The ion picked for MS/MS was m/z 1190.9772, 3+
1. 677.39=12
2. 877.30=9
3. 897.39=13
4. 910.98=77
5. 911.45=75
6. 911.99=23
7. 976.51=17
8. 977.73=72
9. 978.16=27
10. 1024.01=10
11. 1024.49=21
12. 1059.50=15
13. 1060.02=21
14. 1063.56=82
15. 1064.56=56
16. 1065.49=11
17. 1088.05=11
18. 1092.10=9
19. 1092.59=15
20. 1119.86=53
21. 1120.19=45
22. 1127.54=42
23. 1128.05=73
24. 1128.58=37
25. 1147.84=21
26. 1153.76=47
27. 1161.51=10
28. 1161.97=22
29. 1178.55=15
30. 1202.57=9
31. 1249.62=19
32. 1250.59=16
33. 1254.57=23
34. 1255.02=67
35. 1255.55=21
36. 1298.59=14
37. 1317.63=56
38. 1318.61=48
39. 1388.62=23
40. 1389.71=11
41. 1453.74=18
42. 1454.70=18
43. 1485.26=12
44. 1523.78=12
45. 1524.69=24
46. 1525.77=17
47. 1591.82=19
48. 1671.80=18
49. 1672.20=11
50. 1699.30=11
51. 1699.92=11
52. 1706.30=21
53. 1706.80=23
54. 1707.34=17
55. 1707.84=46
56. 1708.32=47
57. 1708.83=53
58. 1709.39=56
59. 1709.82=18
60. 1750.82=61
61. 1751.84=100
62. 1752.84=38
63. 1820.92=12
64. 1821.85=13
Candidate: [+42.0106]-ATPTLDK[+304.2071]EDAK[+304.2071]PEAGFADSPYITITLR (99%)
Calculated mass: 3569.9114 Da
Bond coverage: 17 of 26
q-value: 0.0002
From protein: Fumarate reductase iron-sulfur subunit (KY5_4958c, A0A291QEN2)
Protein positions: 2-28
Protein's organism: Streptomyces formicae
Neutral mass: 3569.910 Da
Peaks accounted for: b11^2+ 910.98; y8 976.51; y21^3+ 977.73; b13^2+ or b23^3+ 1024.01; b14^2+ 1060.02; y9 1063.56; y9 isotope 1064.56; b15^2+ 1088.05; y17^2+ 1092.59; y25^3+ 1119.86; y18^2+ 1128.05; b16^2+ 1161.97; y10 1178.55; b8 1202.57; y11 or y20^2+ 1249.62; b18^2+ 1255.02; b19^2+ 1298.59; b9 1317.63; b9 isotope 1318.61; b10 1388.62; b10 isotope 1389.71; y13 1453.74; y13 isotope 1454.70; b22^2+ 1485.26; y22^2+ 1523.78; y14 1524.69; y14 isotope 1525.77; b24^2+ 1591.82; b26^2+ 1699.30; y16 1750.82; b11 1820.92; b11 isotope 1821.85

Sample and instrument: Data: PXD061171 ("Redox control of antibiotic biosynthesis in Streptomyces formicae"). organism=Streptomyces formicae. Recorded for this sample: material: whole-cell biomass; medium: SFM agar; time: 5 days growth. Digested with trypsin. Precursors were fragmented using CID; instrument: Orbitrap Eclipse. MS2 resolution: low (0.5 m/z tolerance).